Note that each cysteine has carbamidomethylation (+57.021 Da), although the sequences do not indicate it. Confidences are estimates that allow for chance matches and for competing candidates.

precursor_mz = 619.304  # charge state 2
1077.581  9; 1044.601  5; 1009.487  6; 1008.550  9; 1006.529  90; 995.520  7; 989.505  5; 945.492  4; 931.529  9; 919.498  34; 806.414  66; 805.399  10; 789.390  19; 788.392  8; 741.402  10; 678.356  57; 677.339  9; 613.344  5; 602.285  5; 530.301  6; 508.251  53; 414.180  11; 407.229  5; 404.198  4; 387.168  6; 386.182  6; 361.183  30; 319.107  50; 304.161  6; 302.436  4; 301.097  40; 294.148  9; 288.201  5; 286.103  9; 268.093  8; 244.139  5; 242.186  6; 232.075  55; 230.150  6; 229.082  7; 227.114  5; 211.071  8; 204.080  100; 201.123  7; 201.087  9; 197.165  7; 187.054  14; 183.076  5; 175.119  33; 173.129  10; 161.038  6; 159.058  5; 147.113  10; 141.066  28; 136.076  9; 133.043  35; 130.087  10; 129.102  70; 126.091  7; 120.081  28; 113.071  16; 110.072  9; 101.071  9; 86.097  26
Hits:
1. CASLQK(ac)FGER, probability 0.45
2. CASIQK(ac)FGER, probability 0.45
Measured neutral mass: 1236.593 Da
Annotated peaks under the best match:
86.097 imm. L/I
101.071 imm. Q
120.081 imm. F
126.091 imm. K(ac)-NH3
133.043 a(1)+
173.129 int. SL-CO
175.119 y(1)+
201.123 int. SL
204.080 a(2)+
232.075 b(2)+
301.097 b(3)-H2O+
304.161 y(2)+
319.107 b(3)+
361.183 y(3)+
414.180 b(4)-H2O+
508.251 y(4)+
678.356 y(5)+
789.390 y(6)-NH3+
806.414 y(6)+
919.498 y(7)+
989.505 y(8)-NH3+
1006.529 y(8)+

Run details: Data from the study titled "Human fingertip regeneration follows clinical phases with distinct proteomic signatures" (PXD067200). Sample organism: Homo sapiens. Sample details: material: wound fluid; clinical group: fingertip amputation wound; treatment: silicone finger cap. For digestion, trypsin was used. Mass spectrometer: Q Exactive HF.